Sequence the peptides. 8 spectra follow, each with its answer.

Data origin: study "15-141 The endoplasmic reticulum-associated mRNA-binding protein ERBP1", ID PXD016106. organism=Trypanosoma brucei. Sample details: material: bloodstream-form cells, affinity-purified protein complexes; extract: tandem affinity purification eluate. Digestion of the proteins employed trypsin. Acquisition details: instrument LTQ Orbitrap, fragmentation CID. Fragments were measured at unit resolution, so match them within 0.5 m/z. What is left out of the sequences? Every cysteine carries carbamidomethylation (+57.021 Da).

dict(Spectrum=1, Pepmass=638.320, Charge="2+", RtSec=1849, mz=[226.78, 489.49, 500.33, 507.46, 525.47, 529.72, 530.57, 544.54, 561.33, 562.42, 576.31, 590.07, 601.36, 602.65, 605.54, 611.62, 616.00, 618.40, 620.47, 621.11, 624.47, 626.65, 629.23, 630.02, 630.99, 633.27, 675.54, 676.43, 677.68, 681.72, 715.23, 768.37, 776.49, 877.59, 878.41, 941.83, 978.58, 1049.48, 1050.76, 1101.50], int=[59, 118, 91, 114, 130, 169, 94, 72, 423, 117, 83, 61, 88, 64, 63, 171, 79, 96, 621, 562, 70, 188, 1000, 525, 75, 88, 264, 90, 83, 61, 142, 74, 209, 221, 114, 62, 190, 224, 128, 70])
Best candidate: IIATTTNPECR, probability 0.99
Modified residues: only the fixed ones | Elemental formula: C52H90N16O19S | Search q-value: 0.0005 | From protein: Endosomal trafficking protein RME-8, putative (Tb06.2N9.230, Q584Z0) | Species: Trypanosoma brucei | Precursor neutral mass: 1274.625 Da
Fragment assignments: b5 (500.33), y9²⁺ (525.47), y4 (561.33), y4 isotope (562.42), b6 (601.36), parent-H2O²⁺ (629.23), y5 (675.54), y5 isotope (676.43), y6 (776.49), y7 (877.59), y7 isotope (878.41), b9 (941.83), y8 (978.58), y9 (1049.48), b10 (1101.50)

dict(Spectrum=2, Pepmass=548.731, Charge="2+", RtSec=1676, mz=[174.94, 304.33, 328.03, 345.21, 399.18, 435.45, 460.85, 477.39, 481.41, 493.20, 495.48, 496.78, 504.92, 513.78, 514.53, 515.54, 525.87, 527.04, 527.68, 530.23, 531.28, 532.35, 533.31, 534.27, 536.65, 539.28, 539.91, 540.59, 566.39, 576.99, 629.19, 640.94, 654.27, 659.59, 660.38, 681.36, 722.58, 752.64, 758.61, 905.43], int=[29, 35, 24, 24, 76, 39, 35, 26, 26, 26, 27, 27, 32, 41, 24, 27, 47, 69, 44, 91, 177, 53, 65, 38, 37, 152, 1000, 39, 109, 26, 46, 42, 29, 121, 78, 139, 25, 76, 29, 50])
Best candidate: QSEADDFER, probability 0.99
Modified residues: none | Elemental formula: C44H65N13O20 | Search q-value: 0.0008 | From protein: protein-serine/threonine phosphatase (Tb05.30H13.1000, Q57V97) | Species: Trypanosoma brucei | Precursor neutral mass: 1095.447 Da
Fragment assignments: y2 (304.33), b3 (345.21), b4-NH3 (399.18), b5 (531.28), b5 isotope (532.35), parent-H2O²⁺ (539.91), y4 (566.39), y5 (681.36), b8-NH3 (905.43)

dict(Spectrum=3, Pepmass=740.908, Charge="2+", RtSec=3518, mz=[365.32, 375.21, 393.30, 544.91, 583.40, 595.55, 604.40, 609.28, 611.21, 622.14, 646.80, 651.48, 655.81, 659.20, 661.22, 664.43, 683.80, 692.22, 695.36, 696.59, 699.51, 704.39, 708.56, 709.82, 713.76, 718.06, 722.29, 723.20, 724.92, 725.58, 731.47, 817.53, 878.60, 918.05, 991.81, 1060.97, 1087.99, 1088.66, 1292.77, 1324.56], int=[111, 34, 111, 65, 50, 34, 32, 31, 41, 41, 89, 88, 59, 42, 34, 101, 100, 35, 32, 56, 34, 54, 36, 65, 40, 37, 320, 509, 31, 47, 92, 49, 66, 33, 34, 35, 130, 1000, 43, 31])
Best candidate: STGFPITLGELFAK, probability 0.99
Modified residues: none | Elemental formula: C70H109N15O20 | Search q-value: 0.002 | From protein: AMP deaminase, putative (Tb11.02.1340, Q386C9) | Species: Trypanosoma brucei | Precursor neutral mass: 1479.801 Da
Fragment assignments: y3 (365.32), b4-H2O (375.21), b4 (393.30), y10²⁺ (544.91), y12²⁺ (646.80), y6 (664.43), b7 (704.39), parent-H2O²⁺ (731.47), b8 (817.53), y8 (878.60), y10 (1088.66), y12 (1292.77)

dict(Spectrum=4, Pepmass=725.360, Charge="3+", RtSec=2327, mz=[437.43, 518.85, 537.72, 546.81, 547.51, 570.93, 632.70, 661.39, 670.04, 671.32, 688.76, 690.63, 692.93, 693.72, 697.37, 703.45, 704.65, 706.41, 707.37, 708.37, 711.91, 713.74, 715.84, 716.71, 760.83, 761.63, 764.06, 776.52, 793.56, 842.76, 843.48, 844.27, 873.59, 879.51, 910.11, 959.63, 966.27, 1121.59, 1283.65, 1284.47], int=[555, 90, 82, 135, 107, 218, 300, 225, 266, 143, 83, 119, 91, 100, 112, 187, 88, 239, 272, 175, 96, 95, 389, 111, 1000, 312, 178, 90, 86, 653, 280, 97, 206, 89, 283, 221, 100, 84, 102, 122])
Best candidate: QKVYEFDEVYPPHAPQAR, probability 0.90
Modified residues: none | Elemental formula: C100H144N26O29 | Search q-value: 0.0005 | From protein: Kinesin-like protein (Tb10.61.1750, Q388B7) | Species: Trypanosoma brucei | Precursor neutral mass: 2173.058 Da
Fragment assignments: y8²⁺ (437.43), y9²⁺ (518.85), y11²⁺ (632.70), y6-H2O (661.39), y12²⁺ (690.63), y13²⁺ (764.06), y7 (776.52), b14-H2O²⁺ (843.48), y8 (873.59), y15²⁺ (910.11), y16²⁺ (959.63)

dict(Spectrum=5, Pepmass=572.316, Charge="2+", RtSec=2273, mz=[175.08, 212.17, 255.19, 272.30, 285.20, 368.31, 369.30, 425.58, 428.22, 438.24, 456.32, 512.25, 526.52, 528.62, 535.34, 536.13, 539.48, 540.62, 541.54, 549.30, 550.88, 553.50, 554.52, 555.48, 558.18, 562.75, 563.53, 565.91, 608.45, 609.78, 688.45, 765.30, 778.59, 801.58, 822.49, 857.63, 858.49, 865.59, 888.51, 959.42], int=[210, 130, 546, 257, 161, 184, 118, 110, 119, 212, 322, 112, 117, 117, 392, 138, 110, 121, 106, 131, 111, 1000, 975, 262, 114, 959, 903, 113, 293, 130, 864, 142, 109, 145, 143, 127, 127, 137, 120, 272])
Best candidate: IAASLPSVEEK, probability 0.99
Modified residues: none | Elemental formula: C50H86N12O18 | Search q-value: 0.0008 | From protein: Uncharacterized protein (Tb07.22O10.180, Q57XQ0) | Species: Trypanosoma brucei | Precursor neutral mass: 1142.617 Da
Fragment assignments: b5-H2O (438.24), b5 (456.32), b6-H2O (535.34), b6 (553.50), y6 (688.45), y7 (801.58), y8 (888.51), y9 (959.42)

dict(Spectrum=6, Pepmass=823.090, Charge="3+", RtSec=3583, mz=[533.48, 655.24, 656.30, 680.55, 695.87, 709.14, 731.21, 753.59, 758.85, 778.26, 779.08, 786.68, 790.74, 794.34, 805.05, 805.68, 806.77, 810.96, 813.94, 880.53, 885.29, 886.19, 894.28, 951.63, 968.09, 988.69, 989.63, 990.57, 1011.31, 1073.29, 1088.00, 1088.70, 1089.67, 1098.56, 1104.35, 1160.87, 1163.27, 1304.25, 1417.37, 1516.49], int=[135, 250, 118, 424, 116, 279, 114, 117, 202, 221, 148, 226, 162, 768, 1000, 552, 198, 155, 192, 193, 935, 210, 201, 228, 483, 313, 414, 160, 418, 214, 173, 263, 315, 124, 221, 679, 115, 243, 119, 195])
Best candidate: TNDLAGDGTTTSAVLVASIFSEGIK, probability 0.90
Modified residues: none | Elemental formula: C106H175N27O40 | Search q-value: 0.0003 | From protein: Chaperonin HSP60, mitochondrial (HSP60, Q37683) | Species: Trypanosoma brucei | Precursor neutral mass: 2466.248 Da
Fragment assignments: y5 (533.48), y6 (680.55), b15²⁺ (709.14), b16²⁺ (758.85), b17²⁺ (794.34), y8 (880.53), b19-H2O²⁺ (885.29), b19²⁺ (894.28), y9 (951.63), b20²⁺ (968.09), b21²⁺ (1011.31), b23²⁺ (1104.35), b24²⁺ (1160.87)

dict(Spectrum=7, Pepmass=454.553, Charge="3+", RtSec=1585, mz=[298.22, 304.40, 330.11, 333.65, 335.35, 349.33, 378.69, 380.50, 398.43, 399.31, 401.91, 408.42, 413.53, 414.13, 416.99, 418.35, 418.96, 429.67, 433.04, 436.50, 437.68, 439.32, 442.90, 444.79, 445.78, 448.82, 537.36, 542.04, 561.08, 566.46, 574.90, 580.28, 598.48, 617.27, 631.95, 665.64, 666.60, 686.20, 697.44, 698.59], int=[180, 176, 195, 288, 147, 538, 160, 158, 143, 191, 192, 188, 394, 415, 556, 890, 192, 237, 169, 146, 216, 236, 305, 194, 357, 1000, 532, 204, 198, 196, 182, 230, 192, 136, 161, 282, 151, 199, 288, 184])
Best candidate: VNRPVVCSDCR, probability 0.95
Modified residues: only the fixed ones | Elemental formula: C53H92N20O18S2 | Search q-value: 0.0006 | From protein: Chaperone protein DNAJ, putative (Tb09.211.3680, Q38DE1) | Species: Trypanosoma brucei | Precursor neutral mass: 1360.637 Da
Fragment assignments: b6²⁺ (333.65), y2 (335.35), y5²⁺ (349.33), b7²⁺ (413.53), y4 (537.36), b5 (566.46), y9²⁺ (574.90), y10²⁺ (631.95), b6 (665.64), b6 isotope (666.60), y5 (697.44)

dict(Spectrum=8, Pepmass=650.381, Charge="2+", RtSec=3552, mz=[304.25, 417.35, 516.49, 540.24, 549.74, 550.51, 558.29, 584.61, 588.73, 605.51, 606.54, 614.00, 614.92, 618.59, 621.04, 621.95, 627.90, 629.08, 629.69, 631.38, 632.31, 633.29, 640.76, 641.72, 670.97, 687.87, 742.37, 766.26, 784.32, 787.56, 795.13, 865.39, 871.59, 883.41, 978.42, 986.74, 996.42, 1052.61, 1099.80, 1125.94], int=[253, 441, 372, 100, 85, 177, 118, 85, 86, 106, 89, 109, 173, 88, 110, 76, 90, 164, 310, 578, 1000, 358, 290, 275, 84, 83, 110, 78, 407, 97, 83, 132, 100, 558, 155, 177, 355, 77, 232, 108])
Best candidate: SLLDELIVLER, probability 0.99
Modified residues: none | Elemental formula: C58H102N14O19 | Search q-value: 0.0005 | From protein: Nuclear pore protein (Tb10.6k15.3670, Q38AQ7) | Species: Trypanosoma brucei | Precursor neutral mass: 1298.747 Da
Fragment assignments: y2 (304.25), y3 (417.35), y4 (516.49), b5-H2O (540.24), y9²⁺ (550.51), b5 (558.29), y5 (629.69), y6 (742.37), b7-H2O (766.26), b7 (784.32), y7 (871.59), b8 (883.41), y8 (986.74), y9 (1099.80), b10 (1125.94)